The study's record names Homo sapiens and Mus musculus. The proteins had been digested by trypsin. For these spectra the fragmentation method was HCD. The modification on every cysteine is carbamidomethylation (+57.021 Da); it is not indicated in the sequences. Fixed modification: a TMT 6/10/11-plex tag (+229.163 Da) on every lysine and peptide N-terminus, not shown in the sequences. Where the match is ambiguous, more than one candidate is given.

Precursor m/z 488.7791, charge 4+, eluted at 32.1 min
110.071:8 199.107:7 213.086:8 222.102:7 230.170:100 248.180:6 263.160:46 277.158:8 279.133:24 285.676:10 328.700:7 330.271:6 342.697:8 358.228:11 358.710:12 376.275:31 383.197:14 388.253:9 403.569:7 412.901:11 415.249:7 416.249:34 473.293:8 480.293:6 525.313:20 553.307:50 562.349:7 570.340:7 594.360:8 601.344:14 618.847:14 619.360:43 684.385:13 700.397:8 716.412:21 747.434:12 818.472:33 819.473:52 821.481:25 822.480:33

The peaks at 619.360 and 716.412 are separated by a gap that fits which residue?
Observed 97.052, residue mass 97.053, matched to proline (P).

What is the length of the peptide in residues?
10 residues.

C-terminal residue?
Lysine, written K.

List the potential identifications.
WHPDKNPENK
Probability: 99%
Close rivals: none in contention

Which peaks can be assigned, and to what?
imm. H 110.071
int PD 213.086
tag ion 230.170
b(2)²⁺ 277.158
y(4)²⁺ 358.710
y(1) 376.275
b(4)²⁺ 383.197
a(1) 388.253
b(6)³⁺ 412.901
b(1) 416.249
y(2)-NH3 473.293
a(2) 525.313
b(2) 553.307
int PDK 570.340
y(6)²⁺ 594.360
y(3)-H2O 601.344
b(6)²⁺ 618.847
y(3) 619.360
int PDKN 684.385
y(8)²⁺ 700.397
y(4) 716.412

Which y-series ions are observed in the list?
y1, y3, y4, y6 and y8.

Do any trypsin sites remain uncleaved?
Uncut after K5; total 1.

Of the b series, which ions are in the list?
b1, b2, b4 and b6.

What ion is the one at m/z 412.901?
The peak at m/z 412.901 belongs to b(6)³⁺, i.e. the first 6 residues (WHPDKN), charge 3+.